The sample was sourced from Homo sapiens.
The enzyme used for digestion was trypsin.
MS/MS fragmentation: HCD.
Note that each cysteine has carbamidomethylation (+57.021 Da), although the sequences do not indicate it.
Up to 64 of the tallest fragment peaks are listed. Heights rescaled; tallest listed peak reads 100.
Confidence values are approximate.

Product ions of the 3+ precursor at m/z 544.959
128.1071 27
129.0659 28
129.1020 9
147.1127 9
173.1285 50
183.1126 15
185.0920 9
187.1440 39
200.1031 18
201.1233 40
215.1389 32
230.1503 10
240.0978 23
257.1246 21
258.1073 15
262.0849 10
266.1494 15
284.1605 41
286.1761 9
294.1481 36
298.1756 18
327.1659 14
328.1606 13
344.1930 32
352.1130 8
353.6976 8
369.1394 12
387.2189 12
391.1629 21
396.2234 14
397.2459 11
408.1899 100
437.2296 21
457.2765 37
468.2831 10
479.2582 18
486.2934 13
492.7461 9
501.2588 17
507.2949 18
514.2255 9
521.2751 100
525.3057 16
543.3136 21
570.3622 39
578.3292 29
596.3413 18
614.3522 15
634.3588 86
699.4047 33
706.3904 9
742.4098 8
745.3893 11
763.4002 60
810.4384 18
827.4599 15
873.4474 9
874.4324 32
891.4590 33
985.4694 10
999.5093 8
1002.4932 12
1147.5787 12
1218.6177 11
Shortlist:
* VTTLAGAQQELLNM[+15.9949]K	very high
PTMs: oxidation on M14
Elemental formula: C69H121N19O24S
Theoretical neutral mass: 1631.8553 Da
Matched intensity: 83%
Backbone bonds with an ion: 12 of 14
Taxon: Homo sapiens
Residues the ladder does not order: V1-T2, T3-L4
Explained peaks:
- int AG, 129.0659
- y1-H2O+, 129.1020
- y1+, 147.1127
- a2+, 173.1285
- b2-H2O+, 183.1126
- int TL-CO, 187.1440
- int AQ, 200.1031
- b2+, 201.1233
- int TL, 215.1389
- y2-CH4SO+, 230.1503
- int QE-H2O, 240.0978
- int QQ, 257.1246
- int QE, 258.1073
- int NM[+15.9949], 262.0849
- b3-H2O+, 284.1605
- int TLA, 286.1761
- y2+, 294.1481
- int AQQ, 328.1606
- y3-CH4SO+, 344.1930
- y3-NH3+, 391.1629
- b4-H2O+, 397.2459
- y3+, 408.1899
- y7-H2O++, 437.2296
- y4-CH4SO+, 457.2765
- b5-H2O+, 468.2831
- b5+, 486.2934
- y8-H2O++, 501.2588
- y4+, 521.2751
- b6-H2O+, 525.3057
- b6+, 543.3136
- y5-CH4SO+, 570.3622
- b7-H2O+, 596.3413
- b7+, 614.3522
- y5+, 634.3588
- y6-CH4SO+, 699.4047
- b8+, 742.4098
- y6-H2O+, 745.3893
- y6+, 763.4002
- y7-CH4SO+, 827.4599
- y7-H2O+, 873.4474
- y7-NH3+, 874.4324
- y7+, 891.4590
- b10+, 999.5093
- y8-NH3+, 1002.4932
- y10+, 1147.5787
- y11+, 1218.6177